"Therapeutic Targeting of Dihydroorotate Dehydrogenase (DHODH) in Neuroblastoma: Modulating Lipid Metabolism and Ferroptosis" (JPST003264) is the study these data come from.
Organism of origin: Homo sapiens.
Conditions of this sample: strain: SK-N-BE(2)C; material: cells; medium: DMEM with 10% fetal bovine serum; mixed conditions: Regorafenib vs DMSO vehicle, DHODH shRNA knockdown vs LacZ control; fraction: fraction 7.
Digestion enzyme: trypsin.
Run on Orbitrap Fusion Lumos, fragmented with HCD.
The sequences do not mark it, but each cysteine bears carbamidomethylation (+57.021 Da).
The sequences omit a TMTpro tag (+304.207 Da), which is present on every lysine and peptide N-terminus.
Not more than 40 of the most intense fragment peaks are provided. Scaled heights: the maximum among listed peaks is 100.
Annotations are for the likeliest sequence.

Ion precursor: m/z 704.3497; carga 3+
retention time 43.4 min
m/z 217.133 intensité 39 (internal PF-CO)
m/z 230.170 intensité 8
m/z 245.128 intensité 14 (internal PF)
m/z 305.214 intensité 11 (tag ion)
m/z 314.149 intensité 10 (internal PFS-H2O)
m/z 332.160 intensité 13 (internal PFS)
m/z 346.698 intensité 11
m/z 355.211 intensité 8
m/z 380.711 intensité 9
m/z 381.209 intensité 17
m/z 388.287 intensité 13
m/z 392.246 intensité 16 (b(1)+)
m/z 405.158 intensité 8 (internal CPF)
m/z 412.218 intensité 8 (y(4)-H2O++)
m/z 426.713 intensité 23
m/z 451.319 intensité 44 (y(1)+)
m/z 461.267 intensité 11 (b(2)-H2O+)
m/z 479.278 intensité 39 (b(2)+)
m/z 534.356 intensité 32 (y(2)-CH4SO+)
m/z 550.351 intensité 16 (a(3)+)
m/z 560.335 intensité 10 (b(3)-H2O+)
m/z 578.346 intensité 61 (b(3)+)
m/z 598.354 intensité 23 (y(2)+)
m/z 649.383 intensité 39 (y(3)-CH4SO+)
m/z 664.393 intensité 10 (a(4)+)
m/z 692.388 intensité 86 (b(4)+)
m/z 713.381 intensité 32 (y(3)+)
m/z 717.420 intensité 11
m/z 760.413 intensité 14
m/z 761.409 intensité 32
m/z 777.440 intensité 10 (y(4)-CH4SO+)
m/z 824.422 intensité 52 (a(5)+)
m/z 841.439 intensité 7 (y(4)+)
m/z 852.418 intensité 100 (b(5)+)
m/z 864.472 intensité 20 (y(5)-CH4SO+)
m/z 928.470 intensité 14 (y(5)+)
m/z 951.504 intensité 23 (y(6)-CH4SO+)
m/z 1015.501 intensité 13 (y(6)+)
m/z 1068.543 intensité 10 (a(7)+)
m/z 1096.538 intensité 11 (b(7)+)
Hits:
1) SSVNCPFSSQDM[Oxidation]K: 0.99
Chemical formula: C76[13C]14H145N19[15N]4O30S2; Calculated monoisotopic mass: 2110.0320 Da; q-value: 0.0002; Protein match: ATP-dependent RNA helicase A (DHX9, Q08211); Residues whose order the peaks leave open: P6-F7